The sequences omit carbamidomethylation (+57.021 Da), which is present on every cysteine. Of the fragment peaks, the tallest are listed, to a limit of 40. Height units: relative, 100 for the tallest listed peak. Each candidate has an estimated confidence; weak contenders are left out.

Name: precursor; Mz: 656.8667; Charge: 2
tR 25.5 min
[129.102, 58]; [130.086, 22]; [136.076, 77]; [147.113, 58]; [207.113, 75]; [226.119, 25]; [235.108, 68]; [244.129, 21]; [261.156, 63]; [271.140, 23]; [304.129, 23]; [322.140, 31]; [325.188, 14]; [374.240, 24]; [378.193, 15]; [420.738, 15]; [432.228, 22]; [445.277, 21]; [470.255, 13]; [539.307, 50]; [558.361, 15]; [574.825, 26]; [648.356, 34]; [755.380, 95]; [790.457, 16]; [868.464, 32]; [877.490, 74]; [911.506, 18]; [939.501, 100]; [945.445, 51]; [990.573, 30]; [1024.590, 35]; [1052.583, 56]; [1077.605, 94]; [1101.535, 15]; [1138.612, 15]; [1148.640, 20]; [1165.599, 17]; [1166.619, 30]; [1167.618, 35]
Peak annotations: none made
Assignment: unassigned
Measured neutral mass: 1311.719 Da

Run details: Taxonomy: Prevotella intermedia ATCC 25611 = DSM 20706. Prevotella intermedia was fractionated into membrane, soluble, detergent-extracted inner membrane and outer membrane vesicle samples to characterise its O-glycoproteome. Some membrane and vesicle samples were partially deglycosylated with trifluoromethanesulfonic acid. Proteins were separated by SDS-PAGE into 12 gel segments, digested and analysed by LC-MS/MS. Experimental condition: strain: ATCC 25611. Digestion: trypsin. Instrument | Orbitrap Fusion Lumos.